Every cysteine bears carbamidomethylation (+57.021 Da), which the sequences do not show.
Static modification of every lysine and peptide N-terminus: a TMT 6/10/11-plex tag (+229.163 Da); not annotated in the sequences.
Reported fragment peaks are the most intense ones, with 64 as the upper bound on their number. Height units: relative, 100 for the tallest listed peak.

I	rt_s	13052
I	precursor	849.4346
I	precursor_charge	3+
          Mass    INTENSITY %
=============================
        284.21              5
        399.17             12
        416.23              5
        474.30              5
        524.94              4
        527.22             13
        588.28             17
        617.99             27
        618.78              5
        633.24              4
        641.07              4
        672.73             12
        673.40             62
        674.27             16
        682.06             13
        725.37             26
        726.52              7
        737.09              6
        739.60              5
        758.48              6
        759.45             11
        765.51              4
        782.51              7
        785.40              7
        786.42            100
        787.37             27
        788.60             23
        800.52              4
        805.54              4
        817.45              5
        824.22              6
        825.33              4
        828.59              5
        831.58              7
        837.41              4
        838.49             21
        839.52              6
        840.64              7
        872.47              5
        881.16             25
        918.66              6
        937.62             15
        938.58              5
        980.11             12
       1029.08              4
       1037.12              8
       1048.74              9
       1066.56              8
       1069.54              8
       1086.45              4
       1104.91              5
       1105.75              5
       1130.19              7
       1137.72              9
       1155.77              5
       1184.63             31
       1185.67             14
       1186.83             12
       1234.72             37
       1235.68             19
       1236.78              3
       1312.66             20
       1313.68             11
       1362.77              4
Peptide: ENAEIPWDQPAEVLHNWIR (99%)
Chemical formula: C113[13C]4H173N30[15N]O33
Explained intensity: 73%
Bond coverage: 13 of 18
Observed mass: 2545.282 Da
Residues the ladder does not order: E1-E4, P6-W7, I18-R19
Fragment assignments: 474.30 [y3], 527.22 [b3-NH3], 588.28 [y4], 617.99 [y10++], 673.40 [b4], 674.27 [b4 13C], 682.06 [y11++], 725.37 [y5], 726.52 [y5 13C], 739.60 [y12++], 758.48 [a5], 786.42 [b5], 787.37 [b5 13C], 805.54 [b12++], 838.49 [y6], 839.52 [y6 13C], 881.16 [y14++], 937.62 [y7 or y15++], 980.11 [b15++], 1037.12 [b16++], 1066.56 [y8], 1069.54 [b7], 1130.19 [b17++], 1137.72 [y9], 1184.63 [b8], 1185.67 [b8 13C], 1234.72 [y10], 1235.68 [y10 13C], 1312.66 [b9], 1313.68 [b9 13C], 1362.77 [y11]

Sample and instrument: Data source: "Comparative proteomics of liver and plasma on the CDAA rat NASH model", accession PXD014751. The sample material stems from Rattus norvegicus. Recorded for this sample: strain: Han Wistar (RjHan:WI); time: 12 weeks on diet; diet: CDAA and CSAA animals mixed in one TMT plex. The enzyme used for digestion was trypsin. Tandem mass spectra were obtained on Orbitrap Fusion Lumos by means of CID fragmentation. Fragments were measured at unit resolution, so match them within 0.5 m/z.